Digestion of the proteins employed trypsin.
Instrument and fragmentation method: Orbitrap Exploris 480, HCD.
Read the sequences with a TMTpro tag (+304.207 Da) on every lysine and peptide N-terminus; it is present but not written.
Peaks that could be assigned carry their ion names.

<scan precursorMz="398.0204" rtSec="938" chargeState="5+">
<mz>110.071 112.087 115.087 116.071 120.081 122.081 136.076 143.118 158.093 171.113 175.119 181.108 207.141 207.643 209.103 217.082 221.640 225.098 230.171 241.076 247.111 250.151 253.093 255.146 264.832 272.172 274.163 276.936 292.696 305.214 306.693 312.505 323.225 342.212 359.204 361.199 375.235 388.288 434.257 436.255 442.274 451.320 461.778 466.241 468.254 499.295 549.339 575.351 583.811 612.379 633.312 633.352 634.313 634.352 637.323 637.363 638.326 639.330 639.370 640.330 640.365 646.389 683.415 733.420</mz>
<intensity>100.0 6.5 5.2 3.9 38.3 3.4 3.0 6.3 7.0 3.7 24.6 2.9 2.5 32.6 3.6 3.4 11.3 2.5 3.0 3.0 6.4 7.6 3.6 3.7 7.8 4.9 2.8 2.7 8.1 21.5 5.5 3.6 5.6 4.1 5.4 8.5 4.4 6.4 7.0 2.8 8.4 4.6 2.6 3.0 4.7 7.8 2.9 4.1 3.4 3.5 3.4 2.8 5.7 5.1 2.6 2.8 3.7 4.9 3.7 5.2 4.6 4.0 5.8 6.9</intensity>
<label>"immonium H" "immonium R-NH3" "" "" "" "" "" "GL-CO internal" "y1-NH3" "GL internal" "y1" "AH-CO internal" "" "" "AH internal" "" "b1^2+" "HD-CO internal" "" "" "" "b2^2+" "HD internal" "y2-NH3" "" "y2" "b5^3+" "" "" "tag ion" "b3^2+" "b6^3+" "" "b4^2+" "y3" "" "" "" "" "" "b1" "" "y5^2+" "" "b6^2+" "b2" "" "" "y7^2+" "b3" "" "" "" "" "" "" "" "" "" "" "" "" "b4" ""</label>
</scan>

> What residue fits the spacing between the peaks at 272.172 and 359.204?
Difference 87.032, in line with serine (S) (residue mass 87.032).

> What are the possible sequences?
HGLAHDEMKSPR (0.99)

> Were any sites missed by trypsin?
1; cleavage was missed after K9.

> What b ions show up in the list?
b1, b2, b3, b4, b5 and b6.

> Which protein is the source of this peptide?
Thyroid hormone receptor-associated protein 3 (THRAP3, Q9Y2W1), residues 689 to 700.